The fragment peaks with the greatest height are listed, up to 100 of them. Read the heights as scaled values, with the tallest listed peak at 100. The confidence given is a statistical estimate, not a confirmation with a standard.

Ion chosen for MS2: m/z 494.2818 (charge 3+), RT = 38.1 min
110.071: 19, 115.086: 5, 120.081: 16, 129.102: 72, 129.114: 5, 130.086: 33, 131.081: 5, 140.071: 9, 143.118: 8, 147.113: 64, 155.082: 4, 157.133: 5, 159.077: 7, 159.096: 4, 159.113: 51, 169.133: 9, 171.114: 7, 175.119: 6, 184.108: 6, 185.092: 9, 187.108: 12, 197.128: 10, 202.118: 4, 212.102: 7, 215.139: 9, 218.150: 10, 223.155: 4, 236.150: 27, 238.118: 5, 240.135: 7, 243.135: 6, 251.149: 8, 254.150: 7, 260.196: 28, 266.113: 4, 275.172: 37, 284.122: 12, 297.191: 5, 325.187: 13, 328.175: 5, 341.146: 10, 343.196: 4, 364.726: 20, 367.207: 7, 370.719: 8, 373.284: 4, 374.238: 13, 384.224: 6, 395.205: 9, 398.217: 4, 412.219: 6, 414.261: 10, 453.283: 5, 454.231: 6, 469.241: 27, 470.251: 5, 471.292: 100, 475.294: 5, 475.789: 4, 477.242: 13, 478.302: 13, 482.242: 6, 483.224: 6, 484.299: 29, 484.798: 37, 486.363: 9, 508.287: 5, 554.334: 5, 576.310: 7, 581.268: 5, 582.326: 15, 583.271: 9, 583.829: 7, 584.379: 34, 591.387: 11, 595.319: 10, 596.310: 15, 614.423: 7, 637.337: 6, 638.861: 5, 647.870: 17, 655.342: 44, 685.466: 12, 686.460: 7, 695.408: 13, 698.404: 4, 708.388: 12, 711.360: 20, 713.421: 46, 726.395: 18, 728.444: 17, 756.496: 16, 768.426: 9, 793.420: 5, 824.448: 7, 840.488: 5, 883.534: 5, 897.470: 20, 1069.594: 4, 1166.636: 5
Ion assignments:
| m/z | ion |
|---|---|
| 147.113 | y1 +K |
| 218.150 | y2 +A |
| 275.172 | y3 +G |
| 374.238 | y4 +V |
| 471.292 | y5 +P |
| 236.150 | y5 2+ |
| 584.379 | y6 +L |
| 713.421 | y7 +E |
| 883.534 | y9 +GL |
| 1069.594 | y11 +GE |
| 1166.636 | y12 +P |
| 583.829 | y12 2+ |
| 647.870 | y13 2+ +K |
| 187.108 | b2 +SV |
| 655.342 | b7 |
| 328.175 | b7 2+ |
| 768.426 | b8 +L |
| 897.470 | b9 +E |
| 129.102 | y1-H2O |
| 130.086 | y1-NH3 |
| 695.408 | y7-H2O |
| 638.861 | y13-H2O 2+ |
| 297.191 | b3-H2O |
| 637.337 | b7-H2O |
| 159.113 | a2 |
| 143.118 | internal GL-CO |
| 155.082 | internal PG |
| 169.133 | internal PV-CO |
| 171.114 | internal GL |
| 197.128 | internal PV |
| 215.139 | internal LE-CO |
| 243.135 | internal LE |
| 254.150 | internal PVG |
| 266.113 | internal PGE-H2O |
| 284.122 | internal PGE |
| 325.187 | internal PVGA |
| 341.146 | internal PGEG |
| 412.219 | internal KPGE |
| 454.231 | internal PGEGL |
| 583.271 | internal PGEGLE |
Sequence: SVKPGEGLELPVGAK - almost certain, 99%
Chemical formula: C66H113N17O21 | Error: -4.1 ppm | Intensity explained: 56% | From protein: SH3 and multiple ankyrin repeat domains protein 2 (Shank2, Q80Z38) | Location: 1264-1278 | Organism: Mus musculus
Looks chimeric with: QTAAQLILK (2+, m/z 493.31): y2 260.196, y3 373.284, y4 486.363, y5 614.423, y6 685.466, y7 756.496

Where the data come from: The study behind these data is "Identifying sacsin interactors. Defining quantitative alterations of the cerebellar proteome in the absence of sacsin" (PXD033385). The study's record names Homo sapiens and Mus musculus. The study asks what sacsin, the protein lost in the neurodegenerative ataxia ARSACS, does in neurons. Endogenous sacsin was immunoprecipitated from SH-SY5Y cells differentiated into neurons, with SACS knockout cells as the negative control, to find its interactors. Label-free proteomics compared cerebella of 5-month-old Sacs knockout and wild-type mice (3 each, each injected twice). Experimental condition: strain: C57BL/6; material: cerebellum; genotype: Sacs knockout; extract: whole tissue lysate (8 M urea); method: Orbitrap Exploris 480. For digestion, trypsin was used. Acquired with HCD fragmentation.